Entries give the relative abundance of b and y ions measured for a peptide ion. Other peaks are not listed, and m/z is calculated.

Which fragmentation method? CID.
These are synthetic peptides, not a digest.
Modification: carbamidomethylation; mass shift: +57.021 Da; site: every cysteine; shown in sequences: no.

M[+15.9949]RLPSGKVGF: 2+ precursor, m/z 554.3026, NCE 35
166.086 | 6 <y_1>
223.108 | 7 <y_2>
254.150 | 1 <y_5^2+>
304.144 | 4 <b_2>
322.176 | 8 <y_3>
346.192 | 1 <y_7^2+>
393.718 | 14 <b_7^2+>
402.734 | 15 <y_8^2+>
417.228 | 15 <b_3>
443.252 | 100 <b_8^2+>
450.271 | 6 <y_4>
471.763 | 43 <b_9^2+>
480.785 | 11 <y_9^2+>
507.293 | 3 <y_5>
514.281 | 8 <b_4>
594.325 | 3 <y_6>
601.313 | 20 <b_5>
658.334 | 13 <b_6>
691.377 | 7 <y_7>
786.429 | 35 <b_7>
804.461 | 5 <y_8>
885.497 | 2 <b_8>
942.519 | 1 <b_9>

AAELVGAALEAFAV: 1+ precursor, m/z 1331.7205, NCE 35
407.229 | 1 <y_4>
484.277 | 1 <b_5>
536.271 | 1 <y_5>
541.298 | 1 <b_6>
612.335 | 2 <b_7>
649.356 | 1 <y_6>
683.372 | 3 <b_8>
720.393 | 1 <y_7>
791.430 | 1 <y_8>
796.456 | 4 <b_9>
848.451 | 2 <y_9>
925.499 | 12 <b_10>
947.520 | 3 <y_10>
996.536 | 23 <b_11>
1060.604 | 7 <y_11>
1143.604 | 63 <b_12>
1189.646 | 1 <y_12>
1214.642 | 100 <b_13>
1260.683 | 1 <y_13>

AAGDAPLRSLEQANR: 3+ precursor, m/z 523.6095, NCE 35
175.119 | 1 <y_1>
200.103 | 1 <b_3>
289.162 | 1 <y_2>
309.154 | 1 <y_5^2+>
315.130 | 3 <b_4>
360.199 | 1 <y_3>
365.696 | 1 <y_6^2+>
376.706 | 1 <b_8^2+>
386.167 | 5 <b_5>
420.222 | 1 <b_9^2+>
476.764 | 4 <b_10^2+>
483.220 | 1 <b_6>
487.262 | 1 <y_8^2+>
488.258 | 3 <y_4>
541.285 | 2 <b_11^2+>
543.804 | 1 <y_9^2+>
592.331 | 37 <y_10^2+>
596.304 | 1 <b_7>
605.315 | 1 <b_12^2+>
617.300 | 5 <y_5>
627.849 | 20 <y_11^2+>
640.833 | 1 <b_13^2+>
685.363 | 7 <y_12^2+>
697.855 | 1 <b_14^2+>
713.873 | 100 <y_13^2+>
730.384 | 1 <y_6>
749.392 | 3 <y_14^2+>
752.405 | 1 <b_8>
817.416 | 1 <y_7>
839.437 | 1 <b_9>
952.521 | 1 <b_10>
1081.564 | 1 <b_11>

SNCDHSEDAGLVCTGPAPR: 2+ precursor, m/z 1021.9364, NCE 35
343.209 | 1 <y_3>
362.113 | 1 <b_3>
440.262 | 7 <y_4>
477.140 | 2 <b_4>
497.283 | 20 <y_5>
514.271 | 1 <y_10^2+>
549.790 | 1 <y_11^2+>
598.331 | 16 <y_6>
607.303 | 1 <y_12^2+>
614.199 | 27 <b_5>
643.259 | 1 <b_12^2+>
701.231 | 16 <b_6>
715.341 | 1 <y_14^2+>
723.275 | 1 <b_13^2+>
758.361 | 79 <y_7>
783.870 | 47 <y_15^2+>
802.309 | 2 <b_15^2+>
830.273 | 22 <b_7>
841.384 | 12 <y_16^2+>
857.430 | 60 <y_8>
886.354 | 1 <b_17^2+>
921.399 | 28 <y_17^2+>
945.300 | 79 <b_8>
970.514 | 22 <y_9>
978.420 | 21 <y_18^2+>
1016.337 | 1 <b_9>
1027.535 | 23 <y_10>
1073.359 | 13 <b_10>
1098.572 | 100 <y_11>
1186.443 | 33 <b_11>
1213.599 | 42 <y_12>
1285.511 | 54 <b_12>
1342.642 | 31 <y_13>
1429.674 | 62 <y_14>
1445.542 | 8 <b_13>
1546.590 | 10 <b_14>
1566.733 | 10 <y_15>
1603.611 | 5 <b_15>
1681.760 | 4 <y_16>
1700.664 | 1 <b_16>
1771.701 | 9 <b_17>
1841.791 | 1 <y_17>
1868.754 | 2 <b_18>

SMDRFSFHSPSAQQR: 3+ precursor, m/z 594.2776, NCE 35
175.119 | 1 <y_1>
216.122 | 1 <y_3^2+>
219.080 | 1 <b_2>
295.156 | 1 <y_5^2+>
303.178 | 1 <y_2>
319.142 | 1 <b_5^2+>
334.107 | 1 <b_3>
343.683 | 21 <y_6^2+>
362.658 | 1 <b_6^2+>
387.199 | 11 <y_7^2+>
431.236 | 3 <y_3>
436.192 | 1 <b_7^2+>
502.273 | 8 <y_4>
504.721 | 44 <b_8^2+>
529.262 | 3 <y_9^2+>
548.237 | 82 <b_9^2+>
596.764 | 1 <b_10^2+>
637.276 | 1 <b_5>
640.280 | 10 <b_11^2+>
646.313 | 1 <y_11^2+>
675.798 | 4 <b_12^2+>
686.358 | 100 <y_6>
724.308 | 3 <b_6>
724.363 | 3 <y_12^2+>
739.828 | 10 <b_13^2+>
773.390 | 36 <y_7>
781.877 | 3 <y_13^2+>
803.857 | 4 <b_14^2+>
871.377 | 17 <b_7>
910.449 | 3 <y_8>
1008.436 | 9 <b_8>
1095.468 | 7 <b_9>
1279.552 | 1 <b_11>

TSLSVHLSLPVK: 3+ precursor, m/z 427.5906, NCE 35
147.113 | 1 <y_1>
172.121 | 1 <y_3^2+>
189.087 | 8 <b_2>
246.181 | 1 <y_2>
272.179 | 1 <y_5^2+>
302.171 | 1 <b_3>
313.169 | 1 <b_6^2+>
328.721 | 1 <y_6^2+>
343.234 | 1 <y_3>
369.711 | 1 <b_7^2+>
389.203 | 1 <b_4>
397.250 | 2 <y_7^2+>
413.227 | 1 <b_8^2+>
446.784 | 2 <y_8^2+>
456.318 | 1 <y_4>
469.769 | 1 <b_9^2+>
488.271 | 1 <b_5>
490.300 | 20 <y_9^2+>
518.295 | 1 <b_10^2+>
543.350 | 2 <y_5>
546.842 | 100 <y_10^2+>
567.830 | 1 <b_11^2+>
590.358 | 22 <y_11^2+>
625.330 | 1 <b_6>
656.434 | 2 <y_6>
738.414 | 1 <b_7>
793.493 | 1 <y_7>
825.446 | 1 <b_8>
892.561 | 1 <y_8>
938.531 | 1 <b_9>
979.594 | 1 <y_9>

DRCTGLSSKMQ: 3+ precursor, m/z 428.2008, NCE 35
147.076 | 16 <y_1>
247.126 | 2 <y_4^2+>
267.110 | 2 <b_4^2+>
272.135 | 3 <b_2>
278.117 | 2 <y_2>
290.642 | 38 <y_5^2+>
295.621 | 8 <b_5^2+>
347.184 | 15 <y_6^2+>
352.163 | 100 <b_6^2+>
375.694 | 3 <y_7^2+>
395.679 | 25 <b_7^2+>
406.212 | 18 <y_3>
432.166 | 2 <b_3>
439.195 | 4 <b_8^2+>
493.244 | 30 <y_4>
503.243 | 5 <b_9^2+>
506.234 | 2 <y_9^2+>
533.214 | 11 <b_4>
568.763 | 62 <b_10^2+>
580.276 | 82 <y_5>
584.284 | 3 <y_10^2+>
590.235 | 29 <b_5>
693.360 | 4 <y_6>
703.319 | 25 <b_6>
750.381 | 1 <y_7>
790.351 | 1 <b_7>
851.429 | 1 <y_8>
877.383 | 1 <b_8>
1005.478 | 1 <b_9>

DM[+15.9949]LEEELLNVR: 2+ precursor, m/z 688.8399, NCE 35
263.070 | 30 <b_2>
274.187 | 24 <y_2>
372.224 | 5 <y_6^2+>
376.154 | 29 <b_3>
388.230 | 100 <y_3>
436.745 | 1 <y_7^2+>
501.267 | 87 <y_8^2+>
501.314 | 87 <y_4>
505.196 | 38 <b_4>
557.809 | 12 <y_9^2+>
614.398 | 45 <y_5>
631.326 | 33 <y_10^2+>
634.239 | 28 <b_5>
743.441 | 57 <y_6>
763.281 | 26 <b_6>
872.484 | 88 <y_7>
876.366 | 60 <b_7>
989.450 | 88 <b_8>
1001.526 | 62 <y_8>
1103.493 | 24 <b_9>
1114.610 | 56 <y_9>
1202.561 | 30 <b_10>
1261.646 | 3 <y_10>

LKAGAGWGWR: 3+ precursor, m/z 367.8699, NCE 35
121.597 | 1 <b_2^2+>
157.115 | 1 <b_3^2+>
175.119 | 4 <y_1>
181.103 | 1 <y_2^2+>
209.614 | 11 <y_3^2+>
221.145 | 1 <b_5^2+>
242.186 | 18 <b_2>
249.655 | 3 <b_6^2+>
302.653 | 17 <y_4^2+>
313.223 | 1 <b_3>
331.164 | 8 <y_5^2+>
342.695 | 38 <b_7^2+>
361.198 | 13 <y_2>
370.245 | 1 <b_4>
371.206 | 1 <b_8^2+>
395.193 | 3 <y_7^2+>
418.220 | 100 <y_3>
430.712 | 31 <y_8^2+>
441.282 | 6 <b_5>
464.245 | 2 <b_9^2+>
494.759 | 18 <y_9^2+>
498.303 | 14 <b_6>
604.299 | 5 <y_4>
661.320 | 2 <y_5>
684.383 | 6 <b_7>
732.358 | 1 <y_6>
741.404 | 1 <b_8>
789.379 | 1 <y_7>
860.416 | 1 <y_8>

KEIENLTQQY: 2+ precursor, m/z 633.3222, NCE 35
182.081 | 3 <y_1>
258.145 | 3 <b_2>
307.661 | 1 <b_5^2+>
310.140 | 26 <y_2>
364.203 | 1 <b_6^2+>
371.229 | 14 <b_3>
414.727 | 4 <b_7^2+>
438.198 | 13 <y_3>
478.756 | 10 <b_8^2+>
500.271 | 21 <b_4>
539.246 | 35 <y_4>
542.785 | 100 <b_9^2+>
614.314 | 11 <b_5>
652.330 | 10 <y_5>
727.398 | 65 <b_6>
766.373 | 14 <y_6>
828.446 | 46 <b_7>
895.416 | 10 <y_7>
956.505 | 61 <b_8>
1008.500 | 3 <y_8>
1084.563 | 17 <b_9>
1137.542 | 1 <y_9>

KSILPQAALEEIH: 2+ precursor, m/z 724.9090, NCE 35
216.134 | 1 <b_2>
269.161 | 8 <y_2>
329.218 | 5 <b_3>
334.211 | 1 <b_6^2+>
356.187 | 1 <y_6^2+>
369.729 | 1 <b_7^2+>
398.203 | 3 <y_3>
405.248 | 1 <b_8^2+>
442.302 | 26 <b_4>
461.790 | 1 <b_9^2+>
504.261 | 9 <y_9^2+>
526.311 | 1 <b_10^2+>
527.246 | 5 <y_4>
539.355 | 1 <b_5>
560.803 | 3 <y_10^2+>
590.832 | 2 <b_11^2+>
640.330 | 8 <y_5>
647.374 | 1 <b_12^2+>
667.414 | 3 <b_6>
711.367 | 8 <y_6>
738.451 | 3 <b_7>
782.404 | 7 <y_7>
809.488 | 7 <b_8>
910.463 | 2 <y_8>
922.572 | 7 <b_9>
1007.516 | 100 <y_9>
1051.615 | 7 <b_10>
1120.600 | 10 <y_10>
1180.657 | 20 <b_11>
1233.684 | 4 <y_11>
1293.741 | 44 <b_12>
1320.716 | 9 <y_12>

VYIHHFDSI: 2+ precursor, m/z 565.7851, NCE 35
219.134 | 15 <y_2>
257.145 | 1 <b_4^2+>
263.139 | 26 <b_2>
325.674 | 1 <b_5^2+>
334.161 | 14 <y_3>
376.223 | 5 <b_3>
378.177 | 3 <y_6^2+>
399.208 | 3 <b_6^2+>
434.719 | 28 <y_7^2+>
456.722 | 48 <b_7^2+>
481.229 | 8 <y_4>
500.238 | 100 <b_8^2+>
513.282 | 14 <b_4>
516.251 | 20 <y_8^2+>
618.288 | 17 <y_5>
650.341 | 21 <b_5>
755.347 | 29 <y_6>
797.409 | 21 <b_6>
868.431 | 55 <y_7>
912.436 | 28 <b_7>
999.468 | 7 <b_8>
1031.495 | 6 <y_8>